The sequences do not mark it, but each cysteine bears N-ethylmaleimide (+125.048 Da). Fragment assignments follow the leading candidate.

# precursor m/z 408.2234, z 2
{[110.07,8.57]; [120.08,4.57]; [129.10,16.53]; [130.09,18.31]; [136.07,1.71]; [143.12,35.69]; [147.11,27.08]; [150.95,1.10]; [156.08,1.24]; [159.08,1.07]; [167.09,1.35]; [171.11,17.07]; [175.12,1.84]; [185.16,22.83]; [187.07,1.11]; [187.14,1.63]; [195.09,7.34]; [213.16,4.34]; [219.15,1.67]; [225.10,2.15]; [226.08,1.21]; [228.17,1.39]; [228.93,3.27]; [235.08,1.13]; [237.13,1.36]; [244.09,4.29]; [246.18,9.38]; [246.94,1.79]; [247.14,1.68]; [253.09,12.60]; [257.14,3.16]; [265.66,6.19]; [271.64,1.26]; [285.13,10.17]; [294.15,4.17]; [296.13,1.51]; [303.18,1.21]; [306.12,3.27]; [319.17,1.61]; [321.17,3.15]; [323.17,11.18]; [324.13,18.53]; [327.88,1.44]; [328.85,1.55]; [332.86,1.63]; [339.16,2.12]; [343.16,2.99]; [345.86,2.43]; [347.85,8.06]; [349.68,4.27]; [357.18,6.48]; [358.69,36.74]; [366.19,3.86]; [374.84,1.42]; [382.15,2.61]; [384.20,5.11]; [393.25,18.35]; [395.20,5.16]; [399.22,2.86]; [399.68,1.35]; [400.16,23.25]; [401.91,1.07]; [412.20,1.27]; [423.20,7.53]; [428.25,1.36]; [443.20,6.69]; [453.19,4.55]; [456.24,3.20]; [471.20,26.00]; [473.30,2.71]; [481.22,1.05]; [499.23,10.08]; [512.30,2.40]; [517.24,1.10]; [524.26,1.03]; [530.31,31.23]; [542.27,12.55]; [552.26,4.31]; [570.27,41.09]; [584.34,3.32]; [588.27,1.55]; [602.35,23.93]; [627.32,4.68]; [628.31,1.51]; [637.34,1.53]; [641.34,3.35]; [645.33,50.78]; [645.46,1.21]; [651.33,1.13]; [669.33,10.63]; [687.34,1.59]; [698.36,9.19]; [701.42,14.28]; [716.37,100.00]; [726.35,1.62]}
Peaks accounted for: 110.07 is imm. H; 120.08 is imm. F; 129.10 is y_1-H2O; 130.09 is y_1-NH3; 143.12 is a_2; 147.11 is y_1; 159.08 is internal-AD-CO; 171.11 is b_2; 187.07 is internal-AD; 219.15 is internal-FV-CO; 225.10 is internal-DH-CO; 228.17 is y_2-H2O; 246.18 is y_2; 247.14 is internal-FV; 253.09 is internal-DH; 257.14 is internal-HF-CO; 265.66 is y_4²⁺; 285.13 is internal-HF; 323.17 is y_5²⁺; 324.13 is internal-ADH; 349.68 is y_6-H2O²⁺; 358.69 is y_6²⁺; 384.20 is internal-HFV; 393.25 is y_3; 395.20 is a_4; 399.22 is p-H2O²⁺; 400.16 is internal-DHF; 423.20 is b_4; 471.20 is internal-ADHF; 499.23 is internal-DHFV; 512.30 is y_4-H2O; 530.31 is y_4; 542.27 is a_5; 552.26 is b_5-H2O; 570.27 is b_5; 627.32 is y_5-H2O; 628.31 is y_5-NH3; 641.34 is a_6; 645.33 is y_5; 651.33 is b_6-H2O; 669.33 is b_6; 698.36 is y_6-H2O; 716.37 is y_6
What it could be:
1. VADHFVK, probability 0.99
Modifications: none
Chemical formula: C38H58N10O10
Monoisotopic mass: 814.4337 Da
Precursor mass error: -1.8 ppm
Bonds covered: 6 of 6
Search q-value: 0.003
Neutral mass: 814.432 Da
Cleavage: one end was not made by the enzyme
Order not fixed by the main ion series: none

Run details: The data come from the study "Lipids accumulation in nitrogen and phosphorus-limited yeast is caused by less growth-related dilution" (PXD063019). The study covers Yarrowia lipolytica and Rhodotorula toruloides. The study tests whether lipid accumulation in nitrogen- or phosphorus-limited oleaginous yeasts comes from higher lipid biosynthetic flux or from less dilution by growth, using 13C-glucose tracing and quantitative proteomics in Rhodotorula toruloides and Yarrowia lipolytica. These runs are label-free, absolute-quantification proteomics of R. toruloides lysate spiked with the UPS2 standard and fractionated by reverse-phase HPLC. Sample conditions: strain: IFO0880; material: cells; method: label-free data-dependent acquisition, Orbitrap Fusion Lumos. Protease used: trypsin. Fragmentation = HCD.